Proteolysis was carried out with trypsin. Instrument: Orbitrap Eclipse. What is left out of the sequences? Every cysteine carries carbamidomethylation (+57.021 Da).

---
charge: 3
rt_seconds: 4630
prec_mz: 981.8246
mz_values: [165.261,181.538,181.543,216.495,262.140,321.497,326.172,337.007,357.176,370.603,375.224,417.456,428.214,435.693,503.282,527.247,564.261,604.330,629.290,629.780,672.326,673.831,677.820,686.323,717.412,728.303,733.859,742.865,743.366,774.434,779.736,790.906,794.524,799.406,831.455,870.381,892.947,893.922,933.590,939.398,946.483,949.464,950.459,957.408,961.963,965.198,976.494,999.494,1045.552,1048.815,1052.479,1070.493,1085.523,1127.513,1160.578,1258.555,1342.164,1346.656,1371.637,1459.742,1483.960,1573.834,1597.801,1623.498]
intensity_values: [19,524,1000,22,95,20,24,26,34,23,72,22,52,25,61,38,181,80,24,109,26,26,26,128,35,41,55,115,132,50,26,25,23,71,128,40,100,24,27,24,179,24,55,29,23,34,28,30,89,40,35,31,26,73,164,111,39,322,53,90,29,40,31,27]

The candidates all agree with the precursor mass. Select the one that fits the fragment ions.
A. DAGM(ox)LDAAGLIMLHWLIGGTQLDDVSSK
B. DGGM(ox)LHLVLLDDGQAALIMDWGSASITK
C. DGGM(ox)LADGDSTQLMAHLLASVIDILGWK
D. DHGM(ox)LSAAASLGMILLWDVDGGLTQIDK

Pick D, DHGM(ox)LSAAASLGMILLWDVDGGLTQIDK. Ion matches (b and y): 1 for A, 0 for B, 0 for C and 29 for D.

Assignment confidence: high, 99%
Peak labels:
y12: 1346.656
b12++: 564.261
y9: 946.483
y11: 1160.578
b15++ isotope: 743.366
y8: 831.455
b14++: 686.323
b15++: 742.865
b13: 1258.555
b13++: 629.780
y2: 262.140
y13: 1459.742
y10: 1045.552
y5: 604.330
b12: 1127.513
y3: 375.224
b16++: 799.406
y4: 503.282
b15-H2O++: 733.859
b14: 1371.637
y7: 774.434
b7: 728.303
b9: 870.381
b11-H2O: 1052.479
y6: 717.412
internal QID: 357.176
b16: 1597.801
b11: 1070.493
b19++: 999.494
b10: 957.408
y12++: 673.831
b21++: 1085.523
b9++: 435.693
b10-H2O: 939.398